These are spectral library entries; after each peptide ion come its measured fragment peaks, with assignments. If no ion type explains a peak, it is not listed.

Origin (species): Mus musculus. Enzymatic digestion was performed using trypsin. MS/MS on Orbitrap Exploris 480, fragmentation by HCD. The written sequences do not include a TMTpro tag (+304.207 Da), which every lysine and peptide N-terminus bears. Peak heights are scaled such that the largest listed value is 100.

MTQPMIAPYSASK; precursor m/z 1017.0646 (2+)
229.102 9 int PM
305.216 18 intact tag
342.187 8 int PMI
408.263 13 a(1)
413.225 9 int PMIA
436.258 45 b(1)
451.324 22 y(1)
519.296 6 b(2)-H2O
537.307 39 b(2)
538.356 30 y(2)
609.394 15 y(3)
637.371 27 a(3)
647.356 15 b(3)-H2O
665.367 100 b(3)
696.427 26 y(4)
762.421 9 b(4)
859.491 5 y(5)
865.468 14 a(5)
893.462 48 b(5)
938.534 6 y(6)-H2O
956.545 95 y(6)
978.552 13 a(6)
1006.547 39 b(6)
1027.583 43 y(7)
1077.585 41 b(7)
1140.669 9 y(8)
1368.764 30 y(10)
Reliability: almost certain, 99%